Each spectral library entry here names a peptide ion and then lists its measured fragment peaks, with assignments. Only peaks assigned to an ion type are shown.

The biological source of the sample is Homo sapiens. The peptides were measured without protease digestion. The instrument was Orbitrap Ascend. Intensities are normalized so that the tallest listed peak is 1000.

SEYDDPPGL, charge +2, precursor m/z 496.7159
132.102=144 = y1
136.076=220 = Y immonium
189.087=339 = a2
189.123=129 = y2
199.071=61 = b2-H2O
217.082=322 = b2
286.176=633 = y3
383.229=1000 = y4
592.188=138 = b5-H2O
610.200=200 = b5
707.252=217 = b6
804.309=108 = b7
861.325=352 = b8
Probability: 0.99

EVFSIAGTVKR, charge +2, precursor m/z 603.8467
120.081=141 = F immonium
175.119=84 = y1
201.124=349 = a2
207.114=29 = int(FS-CO)
211.108=51 = b2-H2O
217.096=20 = int(FS-H2O)
229.118=101 = b2
235.109=42 = int(FS)
303.214=19 = y2
316.199=20 = y6 2+
358.177=48 = b3-H2O
372.740=32 = y7 2+
376.189=28 = b3
402.283=19 = y3
416.257=60 = y8 2+
419.229=28 = int(FSIA)
445.209=90 = b4-H2O
463.219=35 = b4
503.331=24 = y4
539.328=61 = y10 2+
558.294=55 = b5-H2O
560.352=328 = y5
614.364=34 = y6-NH3
631.389=668 = y6
744.473=252 = y7
831.505=527 = y8
978.574=1000 = y9
Probability: 0.99